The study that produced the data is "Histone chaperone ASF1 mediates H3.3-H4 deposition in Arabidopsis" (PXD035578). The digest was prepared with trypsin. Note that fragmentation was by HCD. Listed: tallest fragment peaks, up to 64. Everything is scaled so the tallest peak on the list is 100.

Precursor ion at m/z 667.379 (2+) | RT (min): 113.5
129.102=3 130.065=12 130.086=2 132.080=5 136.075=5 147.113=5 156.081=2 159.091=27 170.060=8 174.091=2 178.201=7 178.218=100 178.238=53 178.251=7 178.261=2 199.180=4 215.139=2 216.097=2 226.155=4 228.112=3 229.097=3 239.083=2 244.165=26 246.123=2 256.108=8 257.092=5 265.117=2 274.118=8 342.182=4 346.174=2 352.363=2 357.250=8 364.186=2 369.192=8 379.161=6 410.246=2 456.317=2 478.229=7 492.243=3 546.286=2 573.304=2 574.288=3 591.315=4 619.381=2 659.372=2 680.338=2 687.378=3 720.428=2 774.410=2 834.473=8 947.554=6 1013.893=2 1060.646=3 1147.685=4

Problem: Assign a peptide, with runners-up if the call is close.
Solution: WSLLNTYVLPK
Match confidence: 0.99
Could also be: none

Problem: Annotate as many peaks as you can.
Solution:
y1-H2O 129.102
y1-NH3 130.086
imm(Y) 136.075
y1 147.113
imm(W) 159.091
y2-H2O 226.155
y2 244.165
a2 246.123
b2-H2O 256.108
b2 274.118
int(TYV-H2O) 346.174
y3 357.250
int(TYV) 364.186
b3-H2O 369.192
int(NTY) 379.161
y4 456.317
int(NTYV) 478.229
int(LNTY) 492.243
y5 619.381
y6 720.428
y7 834.473
y8 947.554
y9 1060.646

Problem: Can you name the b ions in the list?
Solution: b2.

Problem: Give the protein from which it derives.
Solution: WD repeat-containing protein PCN (PCN, Q8RXU6), residues 666 to 676 (not unique: other genes encoding it, 2).